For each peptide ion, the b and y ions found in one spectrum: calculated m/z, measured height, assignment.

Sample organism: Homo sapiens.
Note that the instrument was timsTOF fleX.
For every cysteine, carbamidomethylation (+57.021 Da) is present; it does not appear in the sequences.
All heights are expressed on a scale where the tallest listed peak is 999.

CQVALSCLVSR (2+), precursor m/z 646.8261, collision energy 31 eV
289.096	999	b2
388.165	773	b3
459.202	395	b4
474.303	203	y4
572.286	523	b5
634.334	378	y5
721.366	180	y6
834.450	267	y7
905.487	552	y8
1004.556	691	y9

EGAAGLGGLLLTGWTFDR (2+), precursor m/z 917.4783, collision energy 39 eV
290.146	588	y2
329.146	738	b4
386.167	579	b5
437.214	999	y3
499.251	541	b6
538.262	934	y4
556.273	411	b7
613.294	579	b8
724.341	233	y5
726.378	616	b9
781.363	859	y6
839.462	392	b10
882.410	430	y7
952.546	812	b11
995.495	952	y8
1053.594	383	b12
1108.579	868	y9
1110.615	243	b13
1221.663	541	y10
1278.684	467	y11
1335.706	112	y12
1505.811	803	y14

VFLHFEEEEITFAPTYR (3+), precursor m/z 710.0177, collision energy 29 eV
536.283	616	y4
580.767	442	b9^2
607.320	999	y5
637.309	606	b10^2
687.832	532	b11^2
754.388	60	y6
773.398	50	b6
855.436	273	y7
902.441	268	b7
968.520	244	y8
1160.526	129	b9
1273.610	164	b10

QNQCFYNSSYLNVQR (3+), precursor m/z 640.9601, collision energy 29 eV
371.167	441	b3
396.722	386	y6^2
516.289	754	y4
531.198	999	b4
540.775	582	y9^2
622.307	355	y10^2
629.373	398	y5
678.266	233	b5
792.436	582	y6
841.330	417	b6
879.468	417	y7
955.373	643	b7
966.500	441	y8
1080.543	61	y9
1129.437	61	b9

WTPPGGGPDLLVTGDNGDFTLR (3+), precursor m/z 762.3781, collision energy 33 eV
288.134	108	b2
539.261	598	b5
548.257	999	y10^2
651.346	264	y5
654.333	539	y12^2
708.367	793	y6
816.915	783	y15^2
822.410	411	y7
865.384	646	b9
902.447	490	y18^2
937.437	617	y8
978.468	764	b10
994.459	490	y9
999.500	862	y20^2
1091.552	783	b11
1095.506	656	y10
1190.620	441	b12

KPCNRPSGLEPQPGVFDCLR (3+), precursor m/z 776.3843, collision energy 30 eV
448.234	476	y3
563.261	999	y4
682.841	507	b12^2
809.412	507	b15^2
866.419	301	y7
882.946	484	b16^2
940.460	587	b17^2
963.472	404	y8
1100.025	420	y19^2
1364.674	389	b12

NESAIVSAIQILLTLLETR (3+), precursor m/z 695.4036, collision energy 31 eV
402.162	303	b4
515.246	999	b5
518.293	329	y4
600.372	923	y10^2
614.314	209	b6
631.377	367	y5
732.425	506	y6
772.384	658	b8
845.509	689	y7
885.468	405	b9
958.593	348	y8
1013.526	443	b10
1071.677	341	y9
1126.610	266	b11
1199.736	164	y10

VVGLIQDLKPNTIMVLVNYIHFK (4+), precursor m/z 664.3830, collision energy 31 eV
369.250	531	b4
431.240	531	y3
460.753	720	y7^2
482.334	270	b5
544.324	711	y4
639.874	711	b12^2
707.388	387	y5
739.415	756	y12^2
761.937	999	b14^2
811.471	648	b15^2
821.430	657	y6
868.013	837	b16^2
920.499	846	y7
965.553	495	y16^2
1023.066	531	y17^2
1033.583	261	y8
1087.096	612	y18^2
1132.651	513	y9
1263.692	99	y10